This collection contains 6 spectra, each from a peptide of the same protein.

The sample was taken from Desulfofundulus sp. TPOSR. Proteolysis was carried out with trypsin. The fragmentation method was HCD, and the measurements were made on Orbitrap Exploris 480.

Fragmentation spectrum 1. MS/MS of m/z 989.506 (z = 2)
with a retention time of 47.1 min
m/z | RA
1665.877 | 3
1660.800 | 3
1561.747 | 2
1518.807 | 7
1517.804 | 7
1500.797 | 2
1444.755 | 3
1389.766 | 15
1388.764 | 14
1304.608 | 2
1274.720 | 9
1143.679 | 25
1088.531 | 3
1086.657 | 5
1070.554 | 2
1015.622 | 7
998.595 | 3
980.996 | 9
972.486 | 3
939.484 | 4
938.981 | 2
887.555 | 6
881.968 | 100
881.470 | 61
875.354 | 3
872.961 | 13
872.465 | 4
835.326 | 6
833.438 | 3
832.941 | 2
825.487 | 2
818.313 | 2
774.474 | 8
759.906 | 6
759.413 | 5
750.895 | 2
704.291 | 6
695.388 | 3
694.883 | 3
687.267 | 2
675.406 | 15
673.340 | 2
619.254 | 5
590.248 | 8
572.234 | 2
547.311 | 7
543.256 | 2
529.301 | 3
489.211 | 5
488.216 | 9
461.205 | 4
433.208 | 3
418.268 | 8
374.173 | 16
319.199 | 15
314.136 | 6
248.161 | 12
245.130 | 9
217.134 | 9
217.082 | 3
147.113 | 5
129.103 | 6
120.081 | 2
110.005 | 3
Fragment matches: 147.113 (y1 +K), 248.161 (y2 +T), 319.199 (y3 +A), 418.268 (y4 +V), 547.311 (y5 +E), 675.406 (y6 +K), 774.474 (y7 +V), 887.555 (y8 +L), 1015.622 (y9 +Q), 1086.657 (y10 +A), 1143.679 (y11 +G), 1274.720 (y12 +M), 1388.764 (y13 +N), 694.883 (y13++), 1517.804 (y14 +E), 759.413 (y14++), 832.941 (y15++ +F), 881.470 (y16++ +P), 938.981 (y17++ +D), 217.082 (b2 +TD), 314.136 (b3 +P), 461.205 (b4 +F), 590.248 (b5 +E), 704.291 (b6 +N), 835.326 (b7 +M), 129.103 (y1-H2O), 529.301 (y5-H2O), 998.595 (y9-NH3), 750.895 (y14-NH3++), 872.465 (y16-H2O++), 872.961 (y16-NH3++), 572.234 (b5-H2O), 687.267 (b6-NH3), 818.313 (b7-NH3), 433.208 (a4), 980.996 (precursor-NH3++), 217.134 (int. PF-CO), 245.130 (int. PF), 374.173 (int. PFE), 488.216 (int. PFEN), 619.254 (int. PFENM), 120.081 (Imm-F), 695.388 (y13++ M+1), 833.438 (y15++ M+1), 881.968 (y16++ M+1), 939.484 (y17++ M+1), 1389.766 (y13 M+1), 1518.807 (y14 M+1)
Proposed peptide: TDPFENMGAQLVKEVATK (high, 99%)

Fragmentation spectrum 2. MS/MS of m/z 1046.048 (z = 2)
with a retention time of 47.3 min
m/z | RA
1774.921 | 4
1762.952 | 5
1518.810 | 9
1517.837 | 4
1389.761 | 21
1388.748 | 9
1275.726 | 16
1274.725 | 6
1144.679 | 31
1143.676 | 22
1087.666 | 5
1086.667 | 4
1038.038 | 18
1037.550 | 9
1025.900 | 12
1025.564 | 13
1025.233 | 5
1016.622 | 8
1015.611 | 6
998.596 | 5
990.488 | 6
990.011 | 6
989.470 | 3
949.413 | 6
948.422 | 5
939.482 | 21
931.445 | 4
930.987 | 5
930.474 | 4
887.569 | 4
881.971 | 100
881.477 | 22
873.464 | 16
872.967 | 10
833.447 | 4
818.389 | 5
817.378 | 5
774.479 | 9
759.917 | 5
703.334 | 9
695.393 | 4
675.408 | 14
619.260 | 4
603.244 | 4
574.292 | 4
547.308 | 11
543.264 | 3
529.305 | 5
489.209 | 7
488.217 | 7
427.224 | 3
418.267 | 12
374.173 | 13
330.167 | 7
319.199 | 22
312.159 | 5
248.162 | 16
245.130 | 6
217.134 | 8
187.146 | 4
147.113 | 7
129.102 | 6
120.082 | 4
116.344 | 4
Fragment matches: 147.113 (y1 +K), 248.162 (y2 +T), 319.199 (y3 +A), 418.267 (y4 +V), 547.308 (y5 +E), 675.408 (y6 +K), 774.479 (y7 +V), 887.569 (y8 +L), 1015.611 (y9 +Q), 1086.667 (y10 +A), 1143.676 (y11 +G), 1274.725 (y12 +M), 1388.748 (y13 +N), 1517.837 (y14 +E), 881.477 (y16++ +PF), 330.167 (b3 +LTD), 427.224 (b4 +P), 574.292 (b5 +F), 703.334 (b6 +E), 817.378 (b7 +N), 948.422 (b8 +M), 129.102 (y1-H2O), 529.305 (y5-H2O), 998.596 (y9-NH3), 872.967 (y16-NH3++), 930.474 (y17-NH3++), 312.159 (b3-H2O), 187.146 (a2), 1037.550 (precursor-NH3++), 374.173 (int. PFE), 488.217 (int. PFEN), 619.260 (int. PFENM), 120.082 (Imm-F), 873.464 (y16-NH3++ M+1), 1087.666 (y10 M+1)
Proposed peptide: LTDPFENMGAQLVKEVATK (high, 99%)

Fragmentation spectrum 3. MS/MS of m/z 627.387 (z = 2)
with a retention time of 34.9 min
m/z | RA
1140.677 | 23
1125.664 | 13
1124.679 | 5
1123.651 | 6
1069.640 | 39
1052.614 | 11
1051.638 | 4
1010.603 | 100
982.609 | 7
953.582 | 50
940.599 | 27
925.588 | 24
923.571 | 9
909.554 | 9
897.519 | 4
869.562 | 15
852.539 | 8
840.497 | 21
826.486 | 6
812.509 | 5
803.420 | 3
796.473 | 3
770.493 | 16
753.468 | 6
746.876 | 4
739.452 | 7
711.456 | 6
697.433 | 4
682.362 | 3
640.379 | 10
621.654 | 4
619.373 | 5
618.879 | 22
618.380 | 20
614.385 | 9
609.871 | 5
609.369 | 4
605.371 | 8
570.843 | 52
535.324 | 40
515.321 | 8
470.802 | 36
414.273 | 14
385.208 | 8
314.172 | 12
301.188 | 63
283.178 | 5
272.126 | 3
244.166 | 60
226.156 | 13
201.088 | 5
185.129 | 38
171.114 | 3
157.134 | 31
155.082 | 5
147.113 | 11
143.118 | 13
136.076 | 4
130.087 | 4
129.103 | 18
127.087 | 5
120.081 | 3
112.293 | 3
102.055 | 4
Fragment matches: 147.113 (y1 +K), 244.166 (y2 +P), 301.188 (y3 +G), 414.273 (y4 +L), 515.321 (y5 +T), 614.385 (y6 +V), 770.493 (y7 +R), 869.562 (y8 +V), 940.599 (y9 +A), 470.802 (y9++), 1069.640 (y10 +E), 535.324 (y10++), 1140.677 (y11 +A), 570.843 (y11++), 185.129 (b2 +LA), 314.172 (b3 +E), 385.208 (b4 +A), 640.379 (b6 +VR), 739.452 (b7 +V), 840.497 (b8 +T), 953.582 (b9 +L), 1010.603 (b10 +G), 129.103 (y1-H2O), 130.087 (y1-NH3), 226.156 (y2-H2O), 283.178 (y3-H2O), 753.468 (y7-NH3), 852.539 (y8-NH3), 923.571 (y9-NH3), 1051.638 (y10-H2O), 1052.614 (y10-NH3), 1123.651 (y11-NH3), 157.134 (a2), 711.456 (a7), 925.588 (a9), 982.609 (a10), 618.380 (precursor-H2O++), 127.087 (int. GP-CO), 143.118 (int. AV-CO), 155.082 (int. GP), 171.114 (int. AV), 201.088 (int. AE), 272.126 (int. AEA), 102.055 (Imm-E), 618.879 (precursor-H2O++ M+1)
Proposed peptide: LAEAVRVTLGPK (high, 99%)

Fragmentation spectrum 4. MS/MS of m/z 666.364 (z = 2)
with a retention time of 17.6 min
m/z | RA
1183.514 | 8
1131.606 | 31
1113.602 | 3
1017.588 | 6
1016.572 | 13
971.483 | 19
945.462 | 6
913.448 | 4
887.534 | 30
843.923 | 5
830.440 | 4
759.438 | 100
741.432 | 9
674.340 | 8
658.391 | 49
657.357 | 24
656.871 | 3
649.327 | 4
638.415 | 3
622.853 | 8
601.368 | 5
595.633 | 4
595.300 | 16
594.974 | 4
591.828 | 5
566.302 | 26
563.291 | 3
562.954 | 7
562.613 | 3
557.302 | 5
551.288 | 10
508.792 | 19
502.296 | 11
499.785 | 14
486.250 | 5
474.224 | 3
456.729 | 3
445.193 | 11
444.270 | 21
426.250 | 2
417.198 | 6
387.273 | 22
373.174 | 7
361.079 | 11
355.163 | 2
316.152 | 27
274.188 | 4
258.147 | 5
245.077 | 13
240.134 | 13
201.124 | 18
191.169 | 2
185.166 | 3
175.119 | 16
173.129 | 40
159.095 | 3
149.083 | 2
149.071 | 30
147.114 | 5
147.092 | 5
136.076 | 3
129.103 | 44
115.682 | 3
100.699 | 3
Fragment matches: 175.119 (y1 +R), 274.188 (y2 +V), 387.273 (y3 +I), 502.296 (y4 +D), 601.368 (y5 +V), 658.391 (y6 +G), 759.438 (y7 +T), 887.534 (y8 +K), 444.270 (y8++), 1016.572 (y9 +E), 508.792 (y9++), 1131.606 (y10 +D), 566.302 (y10++), 622.853 (y11++ +L), 201.124 (b2 +SL), 316.152 (b3 +D), 445.193 (b4 +E), 674.340 (b6 +KT), 945.462 (b9 +GVD), 741.432 (y7-H2O), 499.785 (y9-H2O++), 1113.602 (y10-H2O), 557.302 (y10-H2O++), 173.129 (a2), 417.198 (a4), 657.357 (precursor-H2O++), 240.134 (int. EK-H2O), 245.077 (int. DE), 258.147 (int. EK), 355.163 (int. DEK-H2O), 373.174 (int. DEK), 474.224 (int. DEKT)
Proposed peptide: SLDEKTGVDIVR (high, 99%)

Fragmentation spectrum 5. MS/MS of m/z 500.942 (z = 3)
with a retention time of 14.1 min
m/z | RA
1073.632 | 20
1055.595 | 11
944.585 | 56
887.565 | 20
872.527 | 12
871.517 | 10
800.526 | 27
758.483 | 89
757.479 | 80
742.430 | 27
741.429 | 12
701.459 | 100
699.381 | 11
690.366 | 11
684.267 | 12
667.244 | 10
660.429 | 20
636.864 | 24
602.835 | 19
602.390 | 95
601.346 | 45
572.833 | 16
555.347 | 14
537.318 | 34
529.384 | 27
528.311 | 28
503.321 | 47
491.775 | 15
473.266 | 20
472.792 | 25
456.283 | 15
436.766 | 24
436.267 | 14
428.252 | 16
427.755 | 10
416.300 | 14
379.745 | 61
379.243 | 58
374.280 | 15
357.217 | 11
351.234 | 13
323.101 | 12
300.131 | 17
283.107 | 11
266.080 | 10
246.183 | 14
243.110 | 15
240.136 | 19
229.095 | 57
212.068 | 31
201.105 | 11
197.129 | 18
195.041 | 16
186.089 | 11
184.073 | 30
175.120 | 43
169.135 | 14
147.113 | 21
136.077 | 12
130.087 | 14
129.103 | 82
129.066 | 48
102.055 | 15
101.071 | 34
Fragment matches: 147.113 (y1 +K), 246.183 (y2 +V), 374.280 (y3 +K), 503.321 (y4 +E), 602.390 (y5 +V), 701.459 (y6 +V), 351.234 (y6++), 800.526 (y7 +V), 887.565 (y8 +S), 944.585 (y9 +G), 472.792 (y9++), 1073.632 (y10 +E), 537.318 (y10++), 572.833 (y11++ +A), 601.346 (y12++ +G), 636.864 (y13++ +A), 229.095 (b2 +NN), 300.131 (b3 +A), 129.103 (y1-H2O), 130.087 (y1-NH3), 528.311 (y10-H2O++), 212.068 (b2-NH3), 283.107 (b3-NH3), 684.267 (b8-NH3), 101.071 (int. AG-CO), 129.066 (int. AG), 186.089 (int. NA), 243.110 (int. NAG), 357.217 (int. VEK), 456.283 (int. VVEK), 102.055 (Imm-E)
Proposed peptide: NNAGAEGSVVVEKVK (high, 99%)

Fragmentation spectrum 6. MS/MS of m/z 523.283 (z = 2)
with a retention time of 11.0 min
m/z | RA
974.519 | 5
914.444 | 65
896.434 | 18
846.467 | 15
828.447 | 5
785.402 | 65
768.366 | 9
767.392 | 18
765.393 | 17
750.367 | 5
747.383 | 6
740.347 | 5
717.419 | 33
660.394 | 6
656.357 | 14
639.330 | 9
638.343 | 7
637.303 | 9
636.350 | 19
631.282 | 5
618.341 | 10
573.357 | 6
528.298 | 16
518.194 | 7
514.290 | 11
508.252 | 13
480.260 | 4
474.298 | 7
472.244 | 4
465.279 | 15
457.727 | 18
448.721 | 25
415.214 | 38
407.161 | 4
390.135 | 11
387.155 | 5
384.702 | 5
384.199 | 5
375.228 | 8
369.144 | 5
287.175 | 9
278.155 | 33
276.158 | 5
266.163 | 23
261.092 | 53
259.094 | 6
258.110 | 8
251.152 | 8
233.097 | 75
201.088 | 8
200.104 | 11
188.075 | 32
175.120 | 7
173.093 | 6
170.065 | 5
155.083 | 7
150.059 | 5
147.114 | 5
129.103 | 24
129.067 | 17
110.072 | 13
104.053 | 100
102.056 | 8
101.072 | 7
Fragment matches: 147.114 (y1 +K), 276.158 (y2 +E), 375.228 (y3 +V), 474.298 (y4 +V), 573.357 (y5 +V), 660.394 (y6 +S), 717.419 (y7 +G), 846.467 (y8 +E), 974.519 (y10 +GA), 129.067 (b2 +AG), 200.104 (b3 +A), 129.103 (y1-H2O), 828.447 (y8-H2O), 415.214 (y8-NH3++), 101.072 (a2), 102.056 (Imm-E)
Proposed peptide: AGAEGSVVVEK (high, 99%)

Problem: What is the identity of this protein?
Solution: Chaperonin GroEL (groEL, A0A1M6E6S5, Desulfofundulus thermosubterraneus).

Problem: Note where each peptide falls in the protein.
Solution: LAEAVRVTLGPK (23-34), LTDPFENMGAQLVKEVATK (62-80), TDPFENMGAQLVKEVATK (63-80), SLDEKTGVDIVR (432-443), NNAGAEGSVVVEKVK (455-469), AGAEGSVVVEK (457-467).

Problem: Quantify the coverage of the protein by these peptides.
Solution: The peptides cover 58 of the 539 residues, i.e. 11%.